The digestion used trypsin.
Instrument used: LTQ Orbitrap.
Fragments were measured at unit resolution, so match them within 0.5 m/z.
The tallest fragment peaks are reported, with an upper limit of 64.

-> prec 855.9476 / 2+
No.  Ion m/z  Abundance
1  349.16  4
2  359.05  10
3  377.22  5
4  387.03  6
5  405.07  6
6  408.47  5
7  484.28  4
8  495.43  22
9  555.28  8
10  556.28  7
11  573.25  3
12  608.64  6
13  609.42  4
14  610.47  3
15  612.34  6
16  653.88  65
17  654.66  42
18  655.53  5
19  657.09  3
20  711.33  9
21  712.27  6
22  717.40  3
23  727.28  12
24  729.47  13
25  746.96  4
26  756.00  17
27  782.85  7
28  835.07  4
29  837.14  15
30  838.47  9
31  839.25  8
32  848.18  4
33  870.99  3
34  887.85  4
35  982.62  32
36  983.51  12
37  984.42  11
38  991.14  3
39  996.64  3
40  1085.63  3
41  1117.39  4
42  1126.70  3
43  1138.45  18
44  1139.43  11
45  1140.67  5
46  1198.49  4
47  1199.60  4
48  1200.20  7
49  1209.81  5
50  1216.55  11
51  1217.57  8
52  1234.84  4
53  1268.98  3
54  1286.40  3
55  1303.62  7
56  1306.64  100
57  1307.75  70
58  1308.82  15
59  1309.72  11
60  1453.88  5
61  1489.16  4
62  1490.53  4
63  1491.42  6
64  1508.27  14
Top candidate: EAGFPAGVFNLISGFGK
Chance of being right: 99%
Calculated mass: 1709.8777 Da; Bonds covered: 8 of 16; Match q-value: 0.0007; Protein match: Aldehyde dehydrogenase (LEL_02571, A0A162IWG6); Residues: 206-222; Stretches of unproven order: E1-A2, G7-V8, F9-I12, G14-K17
Annotation: y5 495.43, y9 982.62, y11 1138.45, y12 1209.81, y13 1306.64, y13^2 653.88, y14 1453.88, y14^2 727.28, y15^2 756.00, b4 405.07, b6 573.25, b8 729.47, b12 1216.55, b13 1303.62, b4-H2O 387.03, b5-H2O 484.28, b6-H2O 555.28, b7-H2O 612.34, b8-H2O 711.33, b11-H2O 1085.63, b12-H2O 1198.49, a4 377.22, y9 M+1 983.51, y11 M+1 1139.43, b12 M+1 1217.57, y13 M+1 1307.75